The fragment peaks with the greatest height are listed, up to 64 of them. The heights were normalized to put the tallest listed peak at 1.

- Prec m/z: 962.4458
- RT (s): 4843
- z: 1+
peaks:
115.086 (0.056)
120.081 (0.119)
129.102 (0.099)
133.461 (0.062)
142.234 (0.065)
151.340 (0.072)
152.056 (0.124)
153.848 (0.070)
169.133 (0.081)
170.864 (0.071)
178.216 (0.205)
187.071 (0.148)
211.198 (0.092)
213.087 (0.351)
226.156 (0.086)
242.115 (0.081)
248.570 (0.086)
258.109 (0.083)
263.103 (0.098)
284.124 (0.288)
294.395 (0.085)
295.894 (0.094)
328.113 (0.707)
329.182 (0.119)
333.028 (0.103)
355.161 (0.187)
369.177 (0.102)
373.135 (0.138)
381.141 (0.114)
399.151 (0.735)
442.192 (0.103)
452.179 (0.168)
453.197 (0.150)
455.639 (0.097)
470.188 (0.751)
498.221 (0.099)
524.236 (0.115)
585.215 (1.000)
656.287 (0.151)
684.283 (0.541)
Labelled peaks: 213.087 -> b(2) +DP, 328.113 -> b(3) +D, 399.151 -> b(4) +A, 470.188 -> b(5) +A, 585.215 -> b(6) +D, 684.283 -> b(7) +V, 381.141 -> b(4)-H2O, 452.179 -> b(5)-H2O, 442.192 -> a(5), 656.287 -> a(7), 187.071 -> internal DA, 258.109 -> internal DAA, 284.124 -> internal PDA, 355.161 -> internal PDAA, 373.135 -> internal DAAD, 120.081 -> immonium F
Best candidate: DPDAADVFL
ID confidence: confident, 99%
Mods: none; Formula: C43H63N9O16; Monoisotopic mass: 961.4393 Da; Mass error: -0.8 ppm; Share of listed intensity explained: 71%; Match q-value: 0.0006; From protein: Dysbindin domain-containing protein 2 (DBNDD2, Q9BQY9); Species: Homo sapiens

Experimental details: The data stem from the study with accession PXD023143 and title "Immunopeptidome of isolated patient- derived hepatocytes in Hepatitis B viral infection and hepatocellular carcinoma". The sample derives from Homo sapiens. Conditions of this sample: extract: HLA-I bound peptides (immunoprecipitation). The analysis was done without digesting the sample with a protease. MS/MS on Orbitrap Fusion Lumos, fragmentation by HCD.